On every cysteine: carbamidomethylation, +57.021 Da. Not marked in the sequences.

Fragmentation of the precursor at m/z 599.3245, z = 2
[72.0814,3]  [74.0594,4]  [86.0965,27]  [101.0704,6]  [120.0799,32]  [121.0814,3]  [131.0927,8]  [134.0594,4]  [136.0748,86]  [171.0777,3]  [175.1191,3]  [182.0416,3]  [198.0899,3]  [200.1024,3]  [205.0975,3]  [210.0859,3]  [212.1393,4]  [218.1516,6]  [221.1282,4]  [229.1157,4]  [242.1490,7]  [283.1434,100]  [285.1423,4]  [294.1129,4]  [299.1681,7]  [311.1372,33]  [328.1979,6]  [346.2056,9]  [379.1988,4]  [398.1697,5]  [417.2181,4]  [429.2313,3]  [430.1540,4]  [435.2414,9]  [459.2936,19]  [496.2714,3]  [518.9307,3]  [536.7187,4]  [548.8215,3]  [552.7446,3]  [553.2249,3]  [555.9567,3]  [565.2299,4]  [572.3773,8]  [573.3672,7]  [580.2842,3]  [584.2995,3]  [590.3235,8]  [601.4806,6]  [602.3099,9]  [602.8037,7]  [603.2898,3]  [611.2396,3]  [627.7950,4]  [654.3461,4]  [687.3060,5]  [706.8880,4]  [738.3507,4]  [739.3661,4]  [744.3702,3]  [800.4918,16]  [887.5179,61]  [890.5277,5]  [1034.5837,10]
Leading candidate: YFSDLILQAK (secure)
PTMs: none
Calculated mass: 1196.6441 Da
Precursor error: -8.1 ppm
Bonds covered: 7 of 9
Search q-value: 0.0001
Source protein: 50S ribosome-binding GTPase (HU747_04750, A0ABR6V3X6)
Observed mass: 1196.634 Da
Annotation:
  86.0965 imm L/I
  101.0704 imm Q
  120.0799 imm F
  121.0814 imm F isotope
  136.0748 imm Y
  200.1024 internal-QA
  218.1516 y2
  229.1157 internal-DL
  242.1490 internal-LQ
  283.1434 a2
  311.1372 b2
  328.1979 y3-H2O
  346.2056 y3
  398.1697 b3
  429.2313 internal-SDLI
  459.2936 y4
  572.3773 y5
  590.3235 prec-H2O^2
  739.3661 b6
  800.4918 y7
  887.5179 y8
  1034.5837 y9

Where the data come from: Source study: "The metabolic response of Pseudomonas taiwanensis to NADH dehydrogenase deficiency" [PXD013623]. Taxon: Pseudomonas taiwanensis. The peptides result from digestion with trypsin. Measurements were performed with 6550 iFunnel Q-TOF LC/MS as the instrument.